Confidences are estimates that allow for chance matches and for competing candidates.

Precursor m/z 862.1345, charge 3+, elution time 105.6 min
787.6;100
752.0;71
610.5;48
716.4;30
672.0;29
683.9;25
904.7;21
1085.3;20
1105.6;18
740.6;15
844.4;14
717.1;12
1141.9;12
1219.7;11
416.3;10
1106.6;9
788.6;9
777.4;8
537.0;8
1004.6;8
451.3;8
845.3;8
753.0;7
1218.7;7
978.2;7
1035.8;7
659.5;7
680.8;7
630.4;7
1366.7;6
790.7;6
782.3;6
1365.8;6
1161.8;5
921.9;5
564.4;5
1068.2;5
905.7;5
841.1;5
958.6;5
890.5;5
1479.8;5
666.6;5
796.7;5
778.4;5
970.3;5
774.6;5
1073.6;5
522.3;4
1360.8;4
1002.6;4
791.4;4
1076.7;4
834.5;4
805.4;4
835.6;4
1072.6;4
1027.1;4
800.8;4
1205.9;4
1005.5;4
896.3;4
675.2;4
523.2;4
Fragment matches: y(3) = 416.3 | b(8) 2+ = 537.0 | y(5) = 630.4 | b(5) = 716.4 | b(11) 2+ = 740.6 | y(6) = 777.4 | y(6) isotope = 778.4 | b(6) = 844.4 | b(6) isotope = 845.3 | y(7) = 890.5 | b(14) 2+ = 904.7 | b(7) = 958.6 | b(15) 2+ = 978.2 | y(8) = 1004.6 | y(8) isotope = 1005.5 | b(8) = 1072.6 | b(17) 2+ = 1085.3 | y(9) = 1105.6 | y(9) isotope = 1106.6 | b(18) 2+ = 1141.9 | y(10) = 1218.7 | b(9) = 1219.7 | y(11) = 1365.8 | b(10) = 1366.7 | b(11) = 1479.8
Best candidate: [TMTpro]-GVAALQNNFFITNLM[Oxidation]DVLQR (confidence 99%)
Chemical formula: C109[13C]7H187N29[15N]2O33S
Error: +0.5 ppm
Matched intensity: 36%
Bond coverage: 13 of 19
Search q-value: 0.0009
Source protein: Tripartite motif-containing protein 2 (TRIM2, Q9C040)
Location: 73-92
Residues whose order the peaks leave open: G1-L5, D16-V17, Q19-R20

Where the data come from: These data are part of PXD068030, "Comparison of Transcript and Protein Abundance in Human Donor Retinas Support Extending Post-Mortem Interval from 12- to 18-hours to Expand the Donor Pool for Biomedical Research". The sample was sourced from Homo sapiens. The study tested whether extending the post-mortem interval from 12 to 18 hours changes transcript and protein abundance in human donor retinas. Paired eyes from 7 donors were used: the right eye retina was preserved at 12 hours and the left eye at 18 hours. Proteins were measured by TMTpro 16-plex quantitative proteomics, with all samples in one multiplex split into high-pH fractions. Recorded for this sample: material: retina (macular punch inferior to fovea); mixed in multiplex: post-mortem interval 12 h and 18 h, 7 donors; fraction: high pH fraction 33% acetonitrile. Proteolytic enzyme: trypsin. Fragmentation: CID; instrument: Orbitrap Eclipse. The fragment scans are low resolution (about ±0.5 m/z).